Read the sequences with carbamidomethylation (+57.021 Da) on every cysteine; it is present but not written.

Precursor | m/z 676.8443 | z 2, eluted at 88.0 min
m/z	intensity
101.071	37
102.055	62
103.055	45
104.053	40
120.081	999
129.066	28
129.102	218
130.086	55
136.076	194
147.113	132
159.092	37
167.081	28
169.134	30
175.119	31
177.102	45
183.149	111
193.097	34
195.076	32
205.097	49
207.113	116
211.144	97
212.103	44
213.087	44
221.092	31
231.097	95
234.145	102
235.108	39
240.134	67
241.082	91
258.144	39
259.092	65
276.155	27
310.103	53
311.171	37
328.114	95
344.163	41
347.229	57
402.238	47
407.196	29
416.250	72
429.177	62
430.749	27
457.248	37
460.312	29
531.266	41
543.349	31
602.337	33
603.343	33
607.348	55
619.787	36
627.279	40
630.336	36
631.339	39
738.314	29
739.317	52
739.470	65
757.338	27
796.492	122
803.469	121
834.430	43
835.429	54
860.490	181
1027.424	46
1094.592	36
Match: EESFGPVM(ox)IISK, 0.99
Mods: oxidation on M8; Molecular formula: C60H97N13O20S; Calculated monoisotopic mass: 1351.6694 Da; Precursor mass error: +3.5 ppm; Intensity explained: 64%; Bonds covered: 8 of 11; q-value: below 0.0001; Organism: Dicentrarchus labrax; Precursor neutral mass: 1351.674 Da
Fragment assignments: y1 147.113, y2 234.145, y3 347.229, y4 460.312, y5 607.348, y7 803.469, y7^2+ 402.238, y8 860.490, y8^2+ 430.749, y10 1094.592, b2 259.092, y1-H2O 129.102, y1-NH3 130.086, y5-CH4SO 543.349, y7-CH4SO 739.470, y8-CH4SO 796.492, b2-H2O 241.082, b3-H2O 328.114, a1 102.055, a2 231.097, internal FG-CO 177.102, internal FG 205.097, internal SF-CO 207.113, internal SF 235.108, internal PVM(ox) 344.163, internal PVM(ox)I 457.248, immonium M 104.053, immonium F 120.081

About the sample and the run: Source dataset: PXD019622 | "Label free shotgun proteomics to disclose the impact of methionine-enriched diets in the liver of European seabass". Species sampled: Dicentrarchus labrax. Conditions of this sample: material: liver; time: 85 days of feeding. Proteolytic enzyme: trypsin. Tandem mass spectra were obtained on Q Exactive.